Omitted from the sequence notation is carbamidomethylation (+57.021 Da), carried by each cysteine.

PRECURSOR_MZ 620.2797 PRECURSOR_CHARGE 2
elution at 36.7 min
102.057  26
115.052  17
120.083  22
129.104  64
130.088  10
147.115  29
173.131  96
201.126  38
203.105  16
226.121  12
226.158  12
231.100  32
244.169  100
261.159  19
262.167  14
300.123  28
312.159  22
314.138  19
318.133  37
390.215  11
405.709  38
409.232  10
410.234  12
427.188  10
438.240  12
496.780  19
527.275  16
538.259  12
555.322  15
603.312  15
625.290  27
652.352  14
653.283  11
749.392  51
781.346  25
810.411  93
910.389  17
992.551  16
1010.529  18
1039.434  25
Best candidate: SLEEGADFEDK
P(correct): 0.99
Molecular formula: C52H78N12O23
Intensity explained: 37%
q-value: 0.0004
Residues whose order the peaks leave open: S1-L2, G5-A6, F8-D10
Annotation: y1 (147.115), y4 (538.259), y5 (653.283), y7 (781.346), y8 (910.389), y9 (1039.434), b2 (201.126), y1-H2O (129.104), y1-NH3 (130.088), b3-H2O (312.159), a2 (173.131), immonium E (102.057), immonium F (120.083)
Likely interfering peptide: TESLPWHSAGR (2+, m/z 620.82): b2 (231.100), b3 (318.133), y4 (390.215), y5 (527.275), y7 (810.411), y9 (1010.529)

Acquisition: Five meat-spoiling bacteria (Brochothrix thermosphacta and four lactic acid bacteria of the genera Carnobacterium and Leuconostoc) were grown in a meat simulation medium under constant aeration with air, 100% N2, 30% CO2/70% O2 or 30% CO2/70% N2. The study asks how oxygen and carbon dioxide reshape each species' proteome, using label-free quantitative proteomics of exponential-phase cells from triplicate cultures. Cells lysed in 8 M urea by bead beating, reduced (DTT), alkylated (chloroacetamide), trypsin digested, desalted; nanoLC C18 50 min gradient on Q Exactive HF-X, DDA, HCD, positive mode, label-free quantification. The sample: material: bacterial cells; medium: meat simulation medium; time: exponential growth phase. Protease used: trypsin. Instrument = Q Exactive HF-X; fragmentation = HCD.